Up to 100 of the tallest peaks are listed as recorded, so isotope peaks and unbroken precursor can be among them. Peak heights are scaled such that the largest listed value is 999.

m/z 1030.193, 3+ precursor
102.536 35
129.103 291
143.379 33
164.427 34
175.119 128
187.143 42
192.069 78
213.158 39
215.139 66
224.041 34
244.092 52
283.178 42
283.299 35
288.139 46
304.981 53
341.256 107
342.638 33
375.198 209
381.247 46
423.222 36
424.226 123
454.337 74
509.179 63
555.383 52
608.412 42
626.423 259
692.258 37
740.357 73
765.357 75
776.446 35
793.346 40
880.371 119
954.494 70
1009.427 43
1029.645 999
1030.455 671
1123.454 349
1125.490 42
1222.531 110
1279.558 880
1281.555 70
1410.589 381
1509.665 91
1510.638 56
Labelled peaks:
175.119 y1 +R
375.198 y3 +AE
765.357 y6 +QFD
880.371 y7 +D
1009.427 y8 +E
1123.454 y9 +N
1222.531 y10 +V
1279.558 y11 +G
1410.589 y12 +M
1509.665 y13 +V
341.256 b3 +KVI
454.337 b4 +L
555.383 b5 +T
626.423 b6 +A
608.412 b6-H2O
187.143 int(LT-CO)
213.158 int(VI)
215.139 int(LT)
244.092 int(NE)
283.178 int(PGK)
288.139 int(VMG)
Candidate: KVILTAPGKNEDVTIVMGVNEDQFDAER
Estimated probability: 99%
PTMs: none | Calculated mass: 3087.5547 Da | Explained intensity: 52% | Cleavages seen: 14 of 27 | Measured neutral mass: 3087.557 Da | Order not fixed by the main ion series: K1-I3, P7-I15, Q23-D25, A26-E27

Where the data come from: Species sampled: Bacillus subtilis subsp. subtilis str. 168. The sample: strain: 168. enzyme=trypsin. What were the spectra measured on? Q Exactive.